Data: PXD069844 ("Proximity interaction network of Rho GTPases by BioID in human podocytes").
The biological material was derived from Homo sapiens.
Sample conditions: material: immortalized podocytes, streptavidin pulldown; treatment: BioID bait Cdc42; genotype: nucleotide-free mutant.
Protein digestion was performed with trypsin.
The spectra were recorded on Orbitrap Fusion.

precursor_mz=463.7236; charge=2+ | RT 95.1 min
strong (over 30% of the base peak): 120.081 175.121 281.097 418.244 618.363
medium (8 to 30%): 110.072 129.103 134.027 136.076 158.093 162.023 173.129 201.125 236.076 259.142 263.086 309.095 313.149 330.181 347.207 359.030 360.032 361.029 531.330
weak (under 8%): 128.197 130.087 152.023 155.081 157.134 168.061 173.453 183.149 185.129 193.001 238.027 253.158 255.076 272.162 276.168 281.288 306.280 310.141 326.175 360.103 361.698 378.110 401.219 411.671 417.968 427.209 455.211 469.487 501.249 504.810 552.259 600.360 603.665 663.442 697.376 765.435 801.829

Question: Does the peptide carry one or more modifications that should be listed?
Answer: Yep: carboxymethylation on C1.

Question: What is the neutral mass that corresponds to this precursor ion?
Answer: 925.433 Da, the result of (m/z minus 1.00728) times 2.

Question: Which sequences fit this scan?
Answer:
#1 C(cm)FSLAATR (very high, 99%)

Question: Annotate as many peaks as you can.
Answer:
281.097: a(2)
618.363: y(6)
418.244: y(4)
120.081: imm F
175.121: y(1)
531.330: y(5)
134.027: a(1)
173.129: internal SL-CO
330.181: y(3)-NH3
347.207: y(3)
259.142: y(2)-NH3
201.125: internal SL
158.093: y(1)-NH3
309.095: b(2)
276.168: y(2)
765.435: y(7)
272.162: internal SLA
401.219: y(4)-NH3
157.134: internal LA-CO
455.211: precursor-NH3²⁺
185.129: internal LA